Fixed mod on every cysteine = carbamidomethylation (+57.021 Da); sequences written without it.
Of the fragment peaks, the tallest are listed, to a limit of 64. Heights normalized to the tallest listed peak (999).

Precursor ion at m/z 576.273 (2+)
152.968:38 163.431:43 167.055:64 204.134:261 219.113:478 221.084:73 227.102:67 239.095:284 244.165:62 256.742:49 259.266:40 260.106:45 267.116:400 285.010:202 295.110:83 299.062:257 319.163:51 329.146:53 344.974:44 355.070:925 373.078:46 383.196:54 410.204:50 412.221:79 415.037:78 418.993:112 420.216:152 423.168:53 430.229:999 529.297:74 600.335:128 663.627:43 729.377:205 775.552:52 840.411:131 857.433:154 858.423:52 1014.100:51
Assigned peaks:
| m/z | ion |
|---|---|
| 204.13 | y2 +GK |
| 430.23 | y4 +PE |
| 529.30 | y5 +V |
| 600.34 | y6 +A |
| 729.38 | y7 +E |
| 857.43 | y8 +Q |
| 295.11 | b2 +YM |
| 423.17 | b3 +Q |
| 412.22 | y4-H2O |
| 840.41 | y8-NH3 |
| 420.22 | y8-H2O^2 |
| 267.12 | a2 |
| 227.10 | int. PE |
| 260.11 | int. MQ |
| 329.15 | int. QEA |
Match: YMQEAVPEGK (0.99)
Explained intensity: 48%; Cleavages seen: 6 of 9; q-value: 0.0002; Species: Aquifex aeolicus; Measured neutral mass: 1150.531 Da; Stretches of unproven order: Y1-M2, P7-E8, G9-K10

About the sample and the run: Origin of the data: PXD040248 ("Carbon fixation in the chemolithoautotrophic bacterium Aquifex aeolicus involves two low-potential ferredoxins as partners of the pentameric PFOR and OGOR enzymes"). The sample originates from Aquifex aeolicus. enzyme=trypsin. The measurements used Q Exactive as the mass spectrometer and HCD for fragmentation.